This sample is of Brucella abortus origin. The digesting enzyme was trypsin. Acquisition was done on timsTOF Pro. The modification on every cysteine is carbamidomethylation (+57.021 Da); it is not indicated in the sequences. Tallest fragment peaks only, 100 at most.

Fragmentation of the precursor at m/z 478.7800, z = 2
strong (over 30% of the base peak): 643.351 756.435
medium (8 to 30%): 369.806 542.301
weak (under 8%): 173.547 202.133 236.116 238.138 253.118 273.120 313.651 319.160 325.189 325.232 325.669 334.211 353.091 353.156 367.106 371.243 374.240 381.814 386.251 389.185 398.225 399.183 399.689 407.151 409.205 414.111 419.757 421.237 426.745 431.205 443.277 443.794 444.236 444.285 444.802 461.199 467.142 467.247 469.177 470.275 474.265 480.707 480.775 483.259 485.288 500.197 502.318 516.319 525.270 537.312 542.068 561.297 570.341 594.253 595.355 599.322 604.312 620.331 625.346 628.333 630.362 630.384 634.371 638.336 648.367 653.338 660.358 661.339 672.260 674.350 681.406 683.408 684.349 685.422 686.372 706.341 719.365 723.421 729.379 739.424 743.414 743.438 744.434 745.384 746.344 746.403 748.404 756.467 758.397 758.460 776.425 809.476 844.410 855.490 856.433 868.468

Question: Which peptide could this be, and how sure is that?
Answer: TVITGNPVR 0.99

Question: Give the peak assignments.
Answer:
ion	m/z
y3	371.24
y4	485.29
y5	542.30
y6	643.35
y7	756.44
y8	855.49
y5-NH3	525.27
y6-H2O	625.35
y7-NH3	739.42
precursor-NH3++	470.28
internal TGN	273.12

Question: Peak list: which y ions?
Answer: y3, y4, y5, y6, y7 and y8.

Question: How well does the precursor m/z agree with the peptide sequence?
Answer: The deviation from the calculated m/z of 478.7798 is +0.4 ppm.

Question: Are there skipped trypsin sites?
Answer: Zero missed sites.